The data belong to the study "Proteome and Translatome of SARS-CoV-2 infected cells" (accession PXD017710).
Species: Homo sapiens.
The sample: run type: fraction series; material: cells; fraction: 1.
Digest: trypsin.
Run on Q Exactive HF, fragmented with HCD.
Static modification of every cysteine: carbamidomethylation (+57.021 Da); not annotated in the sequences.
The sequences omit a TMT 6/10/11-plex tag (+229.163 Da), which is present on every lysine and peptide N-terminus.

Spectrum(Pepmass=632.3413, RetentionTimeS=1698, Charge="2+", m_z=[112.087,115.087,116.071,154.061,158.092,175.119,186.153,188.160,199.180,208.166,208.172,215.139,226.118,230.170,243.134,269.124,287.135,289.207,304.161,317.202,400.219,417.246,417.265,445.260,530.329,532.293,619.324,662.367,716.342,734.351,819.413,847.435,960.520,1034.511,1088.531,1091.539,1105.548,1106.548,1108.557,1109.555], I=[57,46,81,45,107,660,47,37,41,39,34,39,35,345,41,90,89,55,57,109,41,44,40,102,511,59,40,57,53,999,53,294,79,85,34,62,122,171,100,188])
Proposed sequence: SQSSDLLER (99%)
Molecular formula: C49[13C]4H91N14[15N]O20 | Monoisotopic mass: 1262.6669 Da | Matched intensity: 75% | Bonds covered: 8 of 8 | Source protein: Mitotic interactor and substrate of PLK1 (MISP, Q8IVT2) | Order not fixed by the main ion series: none
Ion assignments: y1 = 175.119 | y2 = 304.161 | y3 = 417.246 | y4 = 530.329 | y7 = 819.413 | b1 = 317.202 | b2 = 445.260 | b3 = 532.293 | b4 = 619.324 | b5 = 734.351 | b6 = 847.435 | b7 = 960.520 | y1-NH3 = 158.092 | y2-NH3 = 287.135 | y3-NH3 = 400.219 | b5-H2O = 716.342 | a1 = 289.207 | a2 = 417.265 | int. LE-CO = 215.139 | int. LE = 243.134 | Imm-R-NH3 = 112.087 | tag ion = 230.170